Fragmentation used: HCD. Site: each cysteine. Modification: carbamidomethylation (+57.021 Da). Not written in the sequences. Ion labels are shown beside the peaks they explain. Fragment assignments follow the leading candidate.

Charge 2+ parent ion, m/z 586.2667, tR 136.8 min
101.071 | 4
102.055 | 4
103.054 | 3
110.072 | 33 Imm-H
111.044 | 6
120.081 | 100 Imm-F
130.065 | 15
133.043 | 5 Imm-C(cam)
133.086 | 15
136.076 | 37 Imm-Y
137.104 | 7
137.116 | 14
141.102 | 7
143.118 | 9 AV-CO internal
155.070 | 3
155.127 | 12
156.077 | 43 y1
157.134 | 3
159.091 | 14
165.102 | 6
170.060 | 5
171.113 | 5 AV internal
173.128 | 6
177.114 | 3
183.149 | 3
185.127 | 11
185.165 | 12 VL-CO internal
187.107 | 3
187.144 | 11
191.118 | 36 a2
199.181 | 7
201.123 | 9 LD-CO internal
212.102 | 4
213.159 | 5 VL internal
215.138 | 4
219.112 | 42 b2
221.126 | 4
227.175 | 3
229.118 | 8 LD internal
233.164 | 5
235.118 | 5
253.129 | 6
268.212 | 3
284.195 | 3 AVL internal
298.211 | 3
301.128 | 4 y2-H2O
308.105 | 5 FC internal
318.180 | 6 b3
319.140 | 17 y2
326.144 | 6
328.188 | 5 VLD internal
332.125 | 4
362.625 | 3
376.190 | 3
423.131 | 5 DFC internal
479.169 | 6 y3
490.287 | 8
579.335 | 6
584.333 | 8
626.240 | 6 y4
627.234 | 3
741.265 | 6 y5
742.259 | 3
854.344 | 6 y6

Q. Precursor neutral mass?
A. Multiplying (m/z − 1.00728) by 2 gives a neutral mass of 1170.519 Da.

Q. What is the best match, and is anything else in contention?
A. FAVLDFCYH
Est. probability: 99%

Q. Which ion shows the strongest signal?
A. Assignment for m/z 120.081: Imm-F, i.e. the immonium ion of phenylalanine.

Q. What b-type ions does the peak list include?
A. b2 and b3.

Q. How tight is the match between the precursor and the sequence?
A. Theory gives m/z 586.2657; the error is then +1.7 ppm.

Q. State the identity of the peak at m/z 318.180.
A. At m/z 318.180 the ion is b3, which denotes the first 3 residues (FAV), charge 1+.